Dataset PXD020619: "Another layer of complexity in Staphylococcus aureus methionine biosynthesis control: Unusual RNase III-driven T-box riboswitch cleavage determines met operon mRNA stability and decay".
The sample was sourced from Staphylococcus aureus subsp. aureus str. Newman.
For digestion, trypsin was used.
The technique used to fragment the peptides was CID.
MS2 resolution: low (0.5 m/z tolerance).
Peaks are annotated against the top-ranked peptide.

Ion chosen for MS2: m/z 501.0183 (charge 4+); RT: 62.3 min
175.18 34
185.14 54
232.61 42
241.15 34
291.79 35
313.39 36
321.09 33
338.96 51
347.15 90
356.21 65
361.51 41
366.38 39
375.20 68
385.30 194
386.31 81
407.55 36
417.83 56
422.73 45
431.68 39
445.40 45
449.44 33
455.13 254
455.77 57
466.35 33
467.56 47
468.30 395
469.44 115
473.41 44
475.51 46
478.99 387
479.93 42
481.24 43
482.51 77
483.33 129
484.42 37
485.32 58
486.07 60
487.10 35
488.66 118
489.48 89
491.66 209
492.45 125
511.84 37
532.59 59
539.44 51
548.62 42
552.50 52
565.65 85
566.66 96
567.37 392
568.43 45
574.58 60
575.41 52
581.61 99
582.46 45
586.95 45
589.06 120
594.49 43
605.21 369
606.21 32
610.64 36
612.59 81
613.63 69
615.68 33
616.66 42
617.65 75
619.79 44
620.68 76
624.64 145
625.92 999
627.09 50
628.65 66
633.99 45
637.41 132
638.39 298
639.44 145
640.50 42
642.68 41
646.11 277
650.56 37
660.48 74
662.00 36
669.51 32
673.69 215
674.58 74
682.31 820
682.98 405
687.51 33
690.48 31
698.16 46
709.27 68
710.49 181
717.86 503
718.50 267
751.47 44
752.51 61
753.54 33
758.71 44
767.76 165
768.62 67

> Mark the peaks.
185.14,y1+
625.92,y9++
682.31,y10++
717.86,y11++
478.99,y11+++
612.59,y15+++
567.37,b5+
638.39,b6+
751.47,b7+
581.61,b10++
646.11,b11++
710.49,b12++
468.30,y3+ or b4+
767.76,y12++ or b13++
568.43,b5+ 13C
639.44,b6+ 13C

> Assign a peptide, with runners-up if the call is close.
* R(+10.01)DGEVALFR(+10.01)PEENFK(+8.01)R(+10.01) (confidence 99%)

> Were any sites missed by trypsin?
No missed cleavages.

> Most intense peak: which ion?
m/z 625.92, ion y9++, the last 9 residues (FRPEENFKR), charge 2+.